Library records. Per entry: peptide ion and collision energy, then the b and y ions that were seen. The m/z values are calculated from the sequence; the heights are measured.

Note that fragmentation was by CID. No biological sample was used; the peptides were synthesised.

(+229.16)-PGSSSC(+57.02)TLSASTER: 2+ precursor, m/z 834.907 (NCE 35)
304.162 5 "y2"
327.223 4 "b1"
382.201 1 "y7^2"
384.244 27 "b2"
405.209 6 "y3"
432.725 3 "y8^2"
471.276 34 "b3"
492.241 24 "y4"
512.740 1 "y9^2"
556.256 3 "y10^2"
558.308 33 "b4"
563.278 18 "y5"
599.772 3 "y11^2"
643.288 4 "y12^2"
645.341 37 "b5"
650.310 55 "y6"
671.799 4 "y13^2"
763.394 36 "y7"
805.371 47 "b6"
864.442 30 "y8"
906.419 63 "b7"
1019.503 98 "b8"
1024.473 32 "y9"
1106.535 67 "b9"
1111.505 60 "y10"
1177.572 60 "b10"
1198.537 57 "y11"
1264.604 36 "b11"
1285.569 31 "y12"
1342.590 32 "y13"
1365.652 12 "b12"
1494.694 100 "b13"

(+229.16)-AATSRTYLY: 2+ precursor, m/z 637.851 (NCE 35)
295.165 3 "y2"
301.207 6 "b1"
358.716 8 "b5^2"
372.244 9 "b2"
401.708 2 "y6^2"
409.240 7 "b6^2"
458.229 1 "y3"
473.292 9 "b3"
490.772 16 "b7^2"
547.314 100 "b8^2"
559.276 1 "y4"
560.324 3 "b4"
716.425 2 "b5"
802.409 4 "y6"
817.473 2 "b6"
903.457 6 "y7"
974.494 13 "y8"
980.536 2 "b7"
1093.620 3 "b8"

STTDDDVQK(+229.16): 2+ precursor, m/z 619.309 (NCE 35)
359.718 2 "y4^2"
376.276 48 "y1"
405.162 3 "b4"
417.232 4 "y5^2"
474.745 1 "y6^2"
504.334 100 "y2"
520.189 8 "b5"
525.269 28 "y7^2"
575.793 3 "y8^2"
603.403 23 "y3"
635.216 8 "b6"
718.430 16 "y4"
734.284 34 "b7"
833.457 8 "y5"
862.342 17 "b8"
948.484 9 "y6"
1049.531 4 "y7"

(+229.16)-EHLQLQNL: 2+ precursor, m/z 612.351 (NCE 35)
246.145 3 "y2"
359.213 2 "b1"
369.211 13 "b4^2"
374.203 4 "y3"
425.753 8 "b5^2"
487.287 5 "y4"
489.782 34 "b6^2"
496.272 9 "b2"
546.804 100 "b7^2"
728.430 1 "y6"
737.414 19 "b4"
850.498 17 "b5"
865.489 1 "y7"
978.557 10 "b6"

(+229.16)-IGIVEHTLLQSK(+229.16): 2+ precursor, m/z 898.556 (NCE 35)
343.254 22 "b1"
376.276 31 "y1"
400.276 42 "b2"
439.768 1 "b6^2"
459.795 2 "y6^2"
463.308 44 "y2"
490.292 4 "b7^2"
513.360 71 "b3"
528.324 2 "y7^2"
546.834 2 "b8^2"
591.366 50 "y3"
592.845 9 "y8^2"
603.376 3 "b9^2"
612.428 51 "b4"
642.380 2 "y9^2"
667.406 2 "b10^2"
698.922 1 "y10^2"
704.450 60 "y4"
710.922 3 "b11^2"
727.432 14 "y11^2"
741.471 100 "b5"
817.534 45 "y5"
878.530 46 "b6"
918.582 58 "y6"
979.577 27 "b7"
1055.641 84 "y7"
1092.661 30 "b8"
1184.684 68 "y8"
1205.745 34 "b9"
1283.752 60 "y9"
1333.804 26 "b10"
1396.836 6 "y10"
1420.836 8 "b11"
1453.858 36 "y11"

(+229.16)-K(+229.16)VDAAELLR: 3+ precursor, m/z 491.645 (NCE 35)
175.119 10 "y1"
294.218 6 "b1^2"
343.752 4 "b2^2"
401.287 100 "y3"
436.784 6 "b4^2"
472.302 7 "b5^2"
530.330 1 "y4"
536.824 69 "b6^2"
593.366 59 "b7^2"
601.367 3 "y5"
649.908 16 "b8^2"
672.404 38 "y6"
787.431 4 "y7"
886.499 3 "y8"
1072.640 1 "b6"

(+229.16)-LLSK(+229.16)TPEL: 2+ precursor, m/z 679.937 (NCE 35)
343.254 31 "b1"
358.197 7 "y3"
450.818 35 "b4^2"
456.338 23 "b2"
459.245 4 "y4"
501.342 78 "b5^2"
508.813 1 "y7^2"
543.370 10 "b3"
549.868 2 "b6^2"
614.389 100 "b7^2"
816.503 14 "y5"
900.628 8 "b4"
903.535 39 "y6"
1001.676 14 "b5"
1016.619 44 "y7"

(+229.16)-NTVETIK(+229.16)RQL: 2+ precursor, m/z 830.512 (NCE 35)
344.213 7 "b1"
416.262 4 "y3"
443.805 1 "y5^2"
445.261 7 "b2"
494.329 5 "y6^2"
544.329 7 "b3"
558.851 2 "y7^2"
608.385 3 "y8^2"
622.884 5 "b7^2"
658.909 7 "y9^2"
673.372 18 "b4"
700.935 19 "b8^2"
764.964 36 "b9^2"
774.419 100 "b5"
886.604 5 "y5"
887.504 3 "b6"
987.651 19 "y6"
1116.694 12 "y7"
1215.762 7 "y8"
1244.761 5 "b7"
1316.810 6 "y9"

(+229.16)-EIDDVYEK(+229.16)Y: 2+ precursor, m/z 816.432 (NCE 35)
359.213 4 "b1"
472.297 4 "b2"
539.339 13 "y2"
587.324 36 "b3"
702.351 40 "b4"
725.895 100 "b8^2"
801.419 7 "b5"
831.445 7 "y4"
930.513 24 "y5"
964.482 4 "b6"
1045.540 24 "y6"
1093.525 9 "b7"
1160.567 7 "y7"
1273.651 9 "y8"

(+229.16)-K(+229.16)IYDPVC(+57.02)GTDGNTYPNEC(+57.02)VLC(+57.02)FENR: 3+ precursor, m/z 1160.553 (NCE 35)
418.204 2 "y3"
489.805 45 "b4^2"
538.331 4 "b5^2"
565.273 7 "y4"
587.428 9 "b1"
613.768 2 "y9^2"
667.881 4 "b7^2"
696.391 4 "b8^2"
700.512 7 "b2"
719.316 12 "y11^2"
725.304 23 "y5"
746.915 7 "b9^2"
800.848 7 "y12^2"
804.429 62 "b10^2"
832.940 7 "b11^2"
838.388 27 "y6"
851.372 4 "y13^2"
863.576 5 "b3"
889.961 25 "b12^2"
937.456 11 "y7"
940.485 34 "b13^2"
978.602 77 "b4"
994.417 5 "y16^2"
1022.017 32 "b14^2"
1044.941 7 "y17^2"
1070.543 2 "b15^2"
1073.452 11 "y18^2"
1075.655 7 "b5"
1097.487 23 "y8"
1174.724 11 "b6"
1192.086 4 "b17^2"
1226.529 14 "y9"
1251.528 4 "y21^2"
1272.101 9 "b18^2"
1309.041 5 "y22^2"
1321.635 14 "b19^2"
1334.754 4 "b7"
1340.572 5 "y10"
1378.177 12 "b20^2"
1390.573 4 "y23^2"
1391.776 4 "b8"
1437.625 100 "y11"
1458.193 11 "b21^2"
1492.823 4 "b9"
1531.727 9 "b22^2"
1596.248 7 "b23^2"
1600.688 14 "y12"
1607.850 7 "b10"
1653.270 5 "b24^2"
1701.736 4 "y13"
1778.915 5 "b12"
1815.779 2 "y14"
1872.800 9 "y15"
1879.962 5 "b13"

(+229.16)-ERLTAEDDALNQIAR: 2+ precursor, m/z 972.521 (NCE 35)
359.213 3 "b1"
487.299 2 "y4"
515.314 5 "b2"
522.780 2 "b7^2"
572.783 2 "y10^2"
580.293 4 "b8^2"
601.342 3 "y5"
615.812 2 "b9^2"
628.398 2 "b3"
672.354 2 "b10^2"
714.426 2 "y6"
715.368 1 "y13^2"
729.446 6 "b4"
785.463 100 "y7"
793.418 41 "y14^2"
800.483 3 "b5"
849.947 6 "b13^2"
885.465 9 "b14^2"
900.490 62 "y8"
929.525 15 "b6"
1015.517 13 "y9"
1044.552 61 "b7"
1144.559 3 "y10"
1159.579 71 "b8"
1215.596 4 "y11"
1230.616 2 "b9"
1316.644 6 "y12"
1343.700 3 "b10"
1429.728 8 "y13"
1457.743 3 "b11"
1585.802 3 "b12"
1698.886 1 "b13"
1769.923 7 "b14"

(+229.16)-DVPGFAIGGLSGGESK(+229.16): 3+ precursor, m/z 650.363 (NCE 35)
345.197 5 "b1"
376.276 100 "y1"
397.216 1 "y6^2"
444.266 24 "b2"
453.758 5 "y7^2"
463.308 58 "y2"
482.269 12 "y8^2"
510.780 4 "y9^2"
541.318 6 "b3"
567.322 4 "y10^2"
592.350 16 "y3"
598.340 9 "b4"
602.840 5 "y11^2"
676.375 1 "y12^2"
704.885 3 "y13^2"
706.393 39 "y5"
745.408 11 "b5"
753.412 4 "y14^2"
793.425 25 "y6"
802.946 4 "y15^2"
816.445 10 "b6"
906.509 3 "y7"
929.529 23 "b7"
963.531 3 "y8"
986.551 6 "b8"
1020.552 3 "y9"
1043.572 15 "b9"
1156.656 8 "b10"
1243.688 3 "b11"

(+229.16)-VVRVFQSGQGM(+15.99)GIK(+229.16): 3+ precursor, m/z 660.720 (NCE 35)
376.276 100 "y1"
546.381 100 "y3"
615.861 100 "b9^2"
644.372 100 "b10^2"

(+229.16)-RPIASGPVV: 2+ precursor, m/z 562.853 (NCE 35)
314.207 3 "y3"
334.226 2 "b4^2"
371.229 1 "y4"
377.742 4 "b5^2"
386.271 7 "b1"
406.253 12 "b6^2"
454.779 74 "b7^2"
458.261 1 "y5"
504.314 100 "b8^2"
529.298 1 "y6"
596.408 3 "b3"
667.445 6 "b4"
739.435 4 "y8"
754.477 3 "b5"
811.499 13 "b6"
1007.620 3 "b8"